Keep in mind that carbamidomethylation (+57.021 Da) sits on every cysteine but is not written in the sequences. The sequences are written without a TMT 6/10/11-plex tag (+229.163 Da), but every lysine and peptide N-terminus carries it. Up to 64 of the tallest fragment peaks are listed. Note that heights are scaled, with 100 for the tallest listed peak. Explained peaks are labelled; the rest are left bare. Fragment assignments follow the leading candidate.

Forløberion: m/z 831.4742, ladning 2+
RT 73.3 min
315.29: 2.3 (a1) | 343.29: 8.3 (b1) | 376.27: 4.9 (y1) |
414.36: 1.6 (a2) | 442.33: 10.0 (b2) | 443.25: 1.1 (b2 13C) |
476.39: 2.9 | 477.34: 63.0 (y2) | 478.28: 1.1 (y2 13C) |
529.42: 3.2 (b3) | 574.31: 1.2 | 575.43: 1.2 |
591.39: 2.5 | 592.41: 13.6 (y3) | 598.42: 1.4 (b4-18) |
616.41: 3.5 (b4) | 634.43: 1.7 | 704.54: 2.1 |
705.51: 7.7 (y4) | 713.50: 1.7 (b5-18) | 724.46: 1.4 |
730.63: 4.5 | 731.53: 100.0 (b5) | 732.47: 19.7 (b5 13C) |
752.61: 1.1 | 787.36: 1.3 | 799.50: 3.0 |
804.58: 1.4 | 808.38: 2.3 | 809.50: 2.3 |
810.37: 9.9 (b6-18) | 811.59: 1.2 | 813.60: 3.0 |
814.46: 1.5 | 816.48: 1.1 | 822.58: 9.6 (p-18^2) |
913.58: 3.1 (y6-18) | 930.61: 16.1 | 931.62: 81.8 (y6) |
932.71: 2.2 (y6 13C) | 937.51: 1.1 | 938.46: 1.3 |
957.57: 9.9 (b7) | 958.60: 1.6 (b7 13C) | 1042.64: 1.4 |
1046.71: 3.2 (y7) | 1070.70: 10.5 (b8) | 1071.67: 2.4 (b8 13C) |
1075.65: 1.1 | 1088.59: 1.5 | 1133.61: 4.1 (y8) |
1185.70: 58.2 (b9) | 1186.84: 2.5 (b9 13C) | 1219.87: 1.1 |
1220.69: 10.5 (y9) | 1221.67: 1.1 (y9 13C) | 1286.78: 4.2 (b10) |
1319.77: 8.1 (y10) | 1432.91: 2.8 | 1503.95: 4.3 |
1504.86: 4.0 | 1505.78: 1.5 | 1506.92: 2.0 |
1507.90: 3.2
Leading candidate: LVSSDPEIN(deam)TK - 0.99
Modified residues: deamidation on N9
Theoretical neutral mass: 1660.9289 Da
Precursor mass error: +3.0 ppm
Backbone bonds with an ion: 9 of 10
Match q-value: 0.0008
Protein match: Nuclear migration protein nudC (NUDC, Q9Y266)
Observed mass: 1660.934 Da
Order not fixed by the main ion series: P6-E7

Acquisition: Source species: Homo sapiens. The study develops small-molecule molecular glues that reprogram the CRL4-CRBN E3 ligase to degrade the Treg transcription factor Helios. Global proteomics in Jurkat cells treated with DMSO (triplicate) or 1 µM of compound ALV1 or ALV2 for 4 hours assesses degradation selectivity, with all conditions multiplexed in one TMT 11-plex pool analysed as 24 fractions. Conditions of this sample: run type: fraction series; strain: Jurkat; material: cells; health: T-cell acute lymphoblastic leukemia cell line; time: 4 hours; tmt channels: vehicle (DMSO) x3, ALV1 1 µM, ALV2 1 µM; fraction: 16. Digestion enzyme: trypsin. Data were collected with CID fragmentation on Orbitrap Fusion Lumos. MS2 resolution: low (0.5 m/z tolerance).